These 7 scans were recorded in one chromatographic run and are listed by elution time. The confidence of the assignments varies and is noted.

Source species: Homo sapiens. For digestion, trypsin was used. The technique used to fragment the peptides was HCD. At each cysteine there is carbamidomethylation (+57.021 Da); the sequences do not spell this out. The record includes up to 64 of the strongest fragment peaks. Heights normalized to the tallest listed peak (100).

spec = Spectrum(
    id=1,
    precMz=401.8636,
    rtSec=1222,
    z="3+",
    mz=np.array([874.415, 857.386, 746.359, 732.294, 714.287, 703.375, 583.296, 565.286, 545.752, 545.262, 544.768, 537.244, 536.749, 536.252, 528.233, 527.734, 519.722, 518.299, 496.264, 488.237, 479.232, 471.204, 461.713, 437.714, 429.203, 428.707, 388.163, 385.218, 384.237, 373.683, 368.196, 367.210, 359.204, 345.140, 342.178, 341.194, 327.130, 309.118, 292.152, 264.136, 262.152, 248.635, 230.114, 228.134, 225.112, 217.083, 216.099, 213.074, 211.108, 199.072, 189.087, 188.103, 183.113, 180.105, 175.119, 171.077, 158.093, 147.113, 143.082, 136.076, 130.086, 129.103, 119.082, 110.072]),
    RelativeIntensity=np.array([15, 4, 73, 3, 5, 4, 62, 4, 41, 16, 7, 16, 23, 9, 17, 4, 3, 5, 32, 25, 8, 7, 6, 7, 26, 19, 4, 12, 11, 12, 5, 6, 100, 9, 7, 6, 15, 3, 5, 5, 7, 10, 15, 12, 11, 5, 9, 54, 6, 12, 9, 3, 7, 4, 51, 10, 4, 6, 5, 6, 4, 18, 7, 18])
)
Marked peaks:
175.119,y1 +R
262.152,y2 +S
359.204,y3 +P
180.105,y3^2
496.264,y4 +H
248.635,y4^2
583.296,y5 +S
292.152,y5^2
746.359,y6 +Y
373.683,y6^2
874.415,y7 +Q
437.714,y7^2
488.237,y8^2 +T
545.752,y9^2 +N(+0.98)
158.093,y1-NH3
341.194,y3-H2O
342.178,y3-NH3
565.286,y5-H2O
857.386,y7-NH3
428.707,y7-H2O^2
429.203,y7-NH3^2
536.749,y9-H2O^2
211.108,b2-H2O
189.087,N(+0.98)T-CO internal
199.072,N(+0.98)T-H2O internal
217.083,N(+0.98)T internal
230.114,TQ internal
327.130,N(+0.98)TQ-H2O internal
345.140,N(+0.98)TQ internal
388.163,YSH internal
110.072,Imm-H
136.076,Imm-Y
Sequence: IN(+0.98)TQYSHPSR
Certainty: 85%
Competing matches: INTQYSHPSR as its M+1 isotope 15%
The extra dalton could be deamidation or an isotope peak.
Precursor error: +0.8 ppm
Residues whose order the peaks leave open: none

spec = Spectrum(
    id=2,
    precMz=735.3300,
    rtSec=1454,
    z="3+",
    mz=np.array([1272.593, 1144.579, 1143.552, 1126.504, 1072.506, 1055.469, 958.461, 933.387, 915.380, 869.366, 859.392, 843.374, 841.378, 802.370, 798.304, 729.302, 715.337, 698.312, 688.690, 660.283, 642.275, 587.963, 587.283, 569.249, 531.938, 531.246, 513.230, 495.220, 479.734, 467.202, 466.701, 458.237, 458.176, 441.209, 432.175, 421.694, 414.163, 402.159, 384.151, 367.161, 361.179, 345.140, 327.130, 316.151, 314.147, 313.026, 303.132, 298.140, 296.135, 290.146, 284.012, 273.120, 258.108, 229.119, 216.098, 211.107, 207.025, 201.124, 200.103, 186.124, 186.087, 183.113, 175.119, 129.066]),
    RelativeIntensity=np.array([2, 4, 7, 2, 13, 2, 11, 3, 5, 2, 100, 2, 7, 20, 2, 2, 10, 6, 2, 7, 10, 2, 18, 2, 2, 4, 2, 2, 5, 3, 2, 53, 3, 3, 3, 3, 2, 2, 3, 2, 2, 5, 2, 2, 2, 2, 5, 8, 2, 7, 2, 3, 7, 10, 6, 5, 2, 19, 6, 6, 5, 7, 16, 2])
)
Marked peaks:
175.119,y1 +R
290.146,y2 +D
361.179,y3 +A
458.237,y4 +P
587.283,y5 +E
715.337,y6 +Q
802.370,y7 +S
859.392,y8 +G
958.461,y9 +V
479.734,y9^2
1072.506,y10 +N
1143.552,y11 +A
229.119,b2 +EV
316.151,b3 +S
531.246,b5 +SQ
660.283,b6 +E
933.387,b9 +SN(+0.98)A
273.120,y2-NH3
441.209,y4-NH3
698.312,y6-NH3
841.378,y8-H2O
1055.469,y10-NH3
1126.504,y11-NH3
211.107,b2-H2O
298.140,b3-H2O
513.230,b5-H2O
642.275,b6-H2O
729.302,b7-H2O
915.380,b9-H2O
201.124,a2
186.087,AN internal
200.103,AQ internal
216.098,SQ internal
258.108,QE internal
303.132,SSQ internal
314.147,QAN internal
327.130,SQE-H2O internal
345.140,SQE internal
432.175,SSQE internal
Sequence: EVSSQESN(+0.98)AQANVGSQEPADR
Certainty: 70%
Competing matches: EVSSQESNAQ(+0.98)ANVGSQEPADR 25%
Localization is not certain.

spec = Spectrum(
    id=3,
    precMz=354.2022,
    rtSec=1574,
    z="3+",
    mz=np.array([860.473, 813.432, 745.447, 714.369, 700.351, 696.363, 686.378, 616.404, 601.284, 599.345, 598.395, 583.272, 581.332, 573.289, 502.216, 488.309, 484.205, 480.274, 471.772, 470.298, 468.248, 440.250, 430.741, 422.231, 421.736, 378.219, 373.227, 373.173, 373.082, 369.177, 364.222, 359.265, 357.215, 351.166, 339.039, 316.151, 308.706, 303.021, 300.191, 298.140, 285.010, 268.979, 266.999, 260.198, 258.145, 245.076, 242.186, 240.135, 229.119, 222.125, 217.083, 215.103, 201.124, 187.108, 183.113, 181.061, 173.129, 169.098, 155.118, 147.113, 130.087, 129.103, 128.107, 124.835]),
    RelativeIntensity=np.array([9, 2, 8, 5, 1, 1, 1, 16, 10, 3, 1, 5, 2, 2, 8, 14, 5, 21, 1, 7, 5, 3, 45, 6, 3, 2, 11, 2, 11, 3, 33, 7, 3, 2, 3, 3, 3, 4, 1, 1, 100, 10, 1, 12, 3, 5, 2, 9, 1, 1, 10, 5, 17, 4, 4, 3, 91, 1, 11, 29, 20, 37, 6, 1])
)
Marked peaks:
147.113,y1 +K
260.198,y2 +L
359.265,y3 +V
488.309,y4 +E
616.404,y5 +K
308.706,y5^2
745.447,y6 +E
373.227,y6^2
860.473,y7 +D
430.741,y7^2
480.274,y8^2 +V
201.124,b2 +TV
316.151,b3 +D
573.289,b5 +EK
129.103,y1-H2O
130.087,y1-NH3
242.186,y2-H2O
470.298,y4-H2O
598.395,y5-H2O
300.191,y5-NH3^2
364.222,y6-H2O^2
421.736,y7-H2O^2
422.231,y7-NH3^2
183.113,b2-H2O
298.140,b3-H2O
173.129,a2
187.108,VD-CO internal
215.103,VD internal
217.083,DE-CO internal
229.119,EV internal
240.135,EK-H2O internal
245.076,DE internal
258.145,EK internal
357.215,KEV internal
373.173,DEK internal
502.216,DEKE internal
Sequence: TVDEKEVLK
Certainty: 99%
Precursor error: +3.4 ppm
Residues whose order the peaks leave open: none

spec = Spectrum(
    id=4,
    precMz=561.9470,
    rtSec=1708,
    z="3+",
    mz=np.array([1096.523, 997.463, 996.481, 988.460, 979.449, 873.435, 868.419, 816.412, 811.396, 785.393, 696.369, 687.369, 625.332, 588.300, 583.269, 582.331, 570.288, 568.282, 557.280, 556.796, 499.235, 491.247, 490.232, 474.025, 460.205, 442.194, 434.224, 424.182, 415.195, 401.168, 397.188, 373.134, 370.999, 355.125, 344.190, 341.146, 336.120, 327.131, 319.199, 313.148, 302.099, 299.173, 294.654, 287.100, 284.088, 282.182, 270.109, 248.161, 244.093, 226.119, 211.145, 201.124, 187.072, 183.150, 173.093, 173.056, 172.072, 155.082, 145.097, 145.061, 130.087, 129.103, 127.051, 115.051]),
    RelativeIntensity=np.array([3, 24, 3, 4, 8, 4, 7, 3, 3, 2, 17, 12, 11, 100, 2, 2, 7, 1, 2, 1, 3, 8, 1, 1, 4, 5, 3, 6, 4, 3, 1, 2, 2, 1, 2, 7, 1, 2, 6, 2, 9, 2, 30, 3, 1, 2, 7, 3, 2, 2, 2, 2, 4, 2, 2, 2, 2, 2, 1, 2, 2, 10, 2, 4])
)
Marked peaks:
248.161,y2 +TK
319.199,y3 +A
434.224,y4 +D
491.247,y5 +G
588.300,y6 +P
294.654,y6^2
687.369,y7 +V
344.190,y7^2
816.412,y8 +E
873.435,y9 +G
988.460,y10 +D
785.393,y16^2
115.051,b2 +GG
172.072,b3 +G
287.100,b4 +D
415.195,b5 +K
625.332,b7 +PL
696.369,b8 +A
811.396,b9 +D
868.419,b10 +G
997.463,b11 +E
499.235,b11^2
1096.523,b12 +V
129.103,y1-H2O
130.087,y1-NH3
570.288,y6-H2O
397.188,b5-H2O
979.449,b11-H2O
490.232,b11-H2O^2
145.061,GD-CO internal
145.097,AT-CO internal
155.082,PG internal
173.056,GD internal
173.093,AT internal
183.150,PL-CO internal
187.072,AD internal
211.145,PL internal
244.093,ADG internal
270.109,PGD internal
282.182,PLA internal
284.088,DGE-H2O internal
302.099,DGE internal
341.146,PGDA internal
373.134,ADGE internal
401.168,DGEV internal
442.194,PGDAT internal
Sequence: GGGDKPLADGEVPGDATK
Certainty: 99%
Precursor error: +4.8 ppm
Residues whose order the peaks leave open: P6-L7, T17-K18

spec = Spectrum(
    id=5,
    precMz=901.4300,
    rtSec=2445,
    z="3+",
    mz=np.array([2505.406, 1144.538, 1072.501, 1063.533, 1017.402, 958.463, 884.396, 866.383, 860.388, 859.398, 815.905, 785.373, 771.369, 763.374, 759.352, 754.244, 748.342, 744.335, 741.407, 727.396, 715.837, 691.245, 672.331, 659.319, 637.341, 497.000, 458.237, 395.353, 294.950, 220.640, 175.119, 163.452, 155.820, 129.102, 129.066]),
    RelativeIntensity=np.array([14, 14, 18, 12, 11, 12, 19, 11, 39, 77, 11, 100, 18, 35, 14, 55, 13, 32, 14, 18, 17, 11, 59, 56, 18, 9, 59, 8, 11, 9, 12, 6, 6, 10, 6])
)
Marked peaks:
175.119,y1 +R
458.237,y4 +PAD
859.398,y8
958.463,y9 +V
1072.501,y10 +N
129.066,b2 +GA
727.396,b7
715.837,b14^2
771.369,b15-NH3^2
Sequence: GAELKEVSSQESNAQANVGSQEPADR as its M+1 isotope
Certainty: 85%
Competing matches: something else 15%
Residues whose order the peaks leave open: G1-A2, E3-V7, S8-A14, Q15-A16, G19-E22, P23-D25

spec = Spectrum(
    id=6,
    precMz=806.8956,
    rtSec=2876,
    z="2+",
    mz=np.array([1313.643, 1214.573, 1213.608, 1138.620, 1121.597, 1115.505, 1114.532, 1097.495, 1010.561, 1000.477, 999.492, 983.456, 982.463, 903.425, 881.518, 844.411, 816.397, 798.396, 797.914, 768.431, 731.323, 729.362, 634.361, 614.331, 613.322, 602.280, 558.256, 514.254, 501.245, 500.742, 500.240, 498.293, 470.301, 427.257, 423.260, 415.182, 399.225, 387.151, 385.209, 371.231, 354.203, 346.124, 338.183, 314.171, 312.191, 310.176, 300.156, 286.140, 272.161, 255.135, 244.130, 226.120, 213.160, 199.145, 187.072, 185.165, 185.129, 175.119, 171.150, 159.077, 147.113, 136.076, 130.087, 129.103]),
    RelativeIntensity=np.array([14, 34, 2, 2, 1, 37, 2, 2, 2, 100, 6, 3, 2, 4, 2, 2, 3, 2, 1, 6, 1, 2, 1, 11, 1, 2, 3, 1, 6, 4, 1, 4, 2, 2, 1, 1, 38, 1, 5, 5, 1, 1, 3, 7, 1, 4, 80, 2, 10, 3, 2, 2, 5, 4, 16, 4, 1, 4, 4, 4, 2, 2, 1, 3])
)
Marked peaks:
175.119,y1 +R
338.183,y2 +Y
501.245,y3 +Y
614.331,y4 +L
729.362,y5 +N(+0.98)
816.397,y6 +S
903.425,y7 +S
1000.477,y8 +P
500.742,y8^2
1115.505,y9 +D
558.256,y9^2
1214.573,y10 +V
1313.643,y11 +V
187.072,b2 +DA
300.156,b3 +I
399.225,b4 +V
498.293,b5 +V
613.322,b6 +D
982.463,y8-H2O
983.456,y8-NH3
1097.495,y9-H2O
159.077,a2
272.161,a3
371.231,a4
470.301,a5
171.150,VV-CO internal
185.129,AI internal
185.165,IV-CO internal
199.145,VV internal
213.160,IV internal
314.171,VVD internal
387.151,DPSS internal
427.257,IVVD internal
500.240,PSSN(+0.98)L internal
136.076,Imm-Y
Sequence: DAIVVDPSSN(+0.98)LYYR
Certainty: 99%
Precursor error: -0.9 ppm
Residues whose order the peaks leave open: D1-A2

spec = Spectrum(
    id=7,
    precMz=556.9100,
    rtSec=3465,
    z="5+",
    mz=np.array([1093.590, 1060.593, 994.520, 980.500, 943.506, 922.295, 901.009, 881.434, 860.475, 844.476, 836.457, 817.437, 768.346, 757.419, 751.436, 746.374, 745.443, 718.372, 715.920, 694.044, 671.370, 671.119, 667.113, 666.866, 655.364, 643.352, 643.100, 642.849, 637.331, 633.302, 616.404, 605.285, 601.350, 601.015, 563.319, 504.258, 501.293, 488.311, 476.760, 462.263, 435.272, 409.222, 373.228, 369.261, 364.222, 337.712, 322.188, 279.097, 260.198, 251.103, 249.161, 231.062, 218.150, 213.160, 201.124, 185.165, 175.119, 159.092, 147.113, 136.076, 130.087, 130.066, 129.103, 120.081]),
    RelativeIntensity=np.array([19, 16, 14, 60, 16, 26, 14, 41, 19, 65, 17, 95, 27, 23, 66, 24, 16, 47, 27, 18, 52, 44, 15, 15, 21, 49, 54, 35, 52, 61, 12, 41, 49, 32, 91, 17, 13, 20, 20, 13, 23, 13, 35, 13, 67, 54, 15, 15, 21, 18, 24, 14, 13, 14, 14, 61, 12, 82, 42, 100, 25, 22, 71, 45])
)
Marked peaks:
147.113,y1 +K
260.198,y2 +L
488.311,y4 +EV
616.404,y5 +K
745.443,y6 +E
373.228,y6^2
860.475,y7 +D
1060.593,y9 +TV
715.920,y12^2 +NKK
751.436,y13^2 +A
501.293,y13^3
844.476,y14^2 +W
563.319,y14^3
901.009,y15^2 +L
601.015,y15^3
655.364,y16^3 +Y
213.160,b2 +VI
369.261,b3 +R
817.437,b6 +WFD
409.222,b6^2
980.500,b7 +Y
1093.590,b8 +L
129.103,y1-H2O
130.087,y1-NH3
364.222,y6-H2O^2
185.165,a2
201.124,TV internal
251.103,DY-CO internal
279.097,DY internal
605.285,RWFD internal
120.081,Imm-F
136.076,Imm-Y
159.092,Imm-W
601.350,y15^3 M+1
Sequence: VIRWFDYLWANKKTVDEKEVLK
Certainty: 99%
Precursor error: +2.7 ppm
Residues whose order the peaks leave open: V1-I2, W4-D6, N11-K13, T14-V15, E19-V20